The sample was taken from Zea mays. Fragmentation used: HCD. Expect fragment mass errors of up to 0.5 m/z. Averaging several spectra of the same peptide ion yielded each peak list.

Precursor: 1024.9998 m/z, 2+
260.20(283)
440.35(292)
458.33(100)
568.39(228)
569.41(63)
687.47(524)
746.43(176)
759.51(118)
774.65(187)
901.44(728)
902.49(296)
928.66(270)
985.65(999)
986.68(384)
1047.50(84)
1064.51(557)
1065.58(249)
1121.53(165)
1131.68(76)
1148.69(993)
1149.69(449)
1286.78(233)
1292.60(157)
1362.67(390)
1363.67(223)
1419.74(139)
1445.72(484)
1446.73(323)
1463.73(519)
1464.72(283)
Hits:
1. DVTADDFHYGGLATPGTALK 0.90
Elemental formula: C91H137N23O31
Intensity explained: 89%
Residues whose order the peaks leave open: D1-D5, D6-H8, G11-A13, P15-A18, L19-K20
What each peak is:
260.20  y2+
687.47  y7+
928.66  y10+
985.65  y11+
1148.69  y12+
774.65  y15++
901.44  b8+
1064.51  b9+
1121.53  b10+
1362.67  b13+
1463.73  b14+
568.39  y6-H2O+
1131.68  y12-NH3+
746.43  b7-H2O+
1047.50  b9-NH3+
1445.72  b14-H2O+
902.49  b8+ isotope
986.68  y11+ isotope
1065.58  b9+ isotope
1149.69  y12+ isotope
1363.67  b13+ isotope
1446.73  b14-H2O+ isotope
1464.72  b14+ isotope